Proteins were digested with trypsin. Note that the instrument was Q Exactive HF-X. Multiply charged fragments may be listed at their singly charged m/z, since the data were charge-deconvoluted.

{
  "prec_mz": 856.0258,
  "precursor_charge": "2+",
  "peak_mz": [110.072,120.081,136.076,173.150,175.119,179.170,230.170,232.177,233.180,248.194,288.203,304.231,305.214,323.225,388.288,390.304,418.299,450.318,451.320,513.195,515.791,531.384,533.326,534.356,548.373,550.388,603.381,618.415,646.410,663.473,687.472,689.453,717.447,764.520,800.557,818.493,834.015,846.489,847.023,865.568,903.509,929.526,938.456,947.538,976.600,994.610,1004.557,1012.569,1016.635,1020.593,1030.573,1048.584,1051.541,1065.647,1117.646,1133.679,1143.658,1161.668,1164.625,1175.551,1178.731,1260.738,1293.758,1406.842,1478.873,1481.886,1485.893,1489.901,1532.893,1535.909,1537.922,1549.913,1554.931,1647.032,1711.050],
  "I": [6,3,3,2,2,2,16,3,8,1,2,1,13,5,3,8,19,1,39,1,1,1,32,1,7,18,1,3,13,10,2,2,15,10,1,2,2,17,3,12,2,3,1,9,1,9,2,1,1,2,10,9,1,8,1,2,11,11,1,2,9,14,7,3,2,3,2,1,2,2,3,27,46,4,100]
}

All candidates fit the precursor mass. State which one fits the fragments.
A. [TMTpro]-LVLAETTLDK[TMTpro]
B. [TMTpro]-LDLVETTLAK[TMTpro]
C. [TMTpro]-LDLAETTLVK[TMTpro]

The answer is C. Totals of matched b and y ions: 4 for A, 8 for B and 18 for C.

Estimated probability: 0.99
Interpreted peaks: precursor (1711.05), y1 (451.32), b2 (533.33), b1 (418.30), y2 (550.39), b5 (846.49), b4 (717.45), b9 (1260.74), intact tag (305.21), b3 (646.41), y5 (865.57), b8 (1161.67), b8-H2O (1143.66), y4 (764.52), b7-H2O (1030.57), y3 (663.47), b7 (1048.58), b6 (947.54), y6 (994.61), y8 (1178.73), a1 (390.30), y7 (1065.65), y9 (1293.76), precursor-H2O++ (847.02), b6-H2O (929.53), a3 (618.42), a7 (1020.59), a5 (818.49), a8 (1133.68), a4 (689.45), y6-H2O (976.60)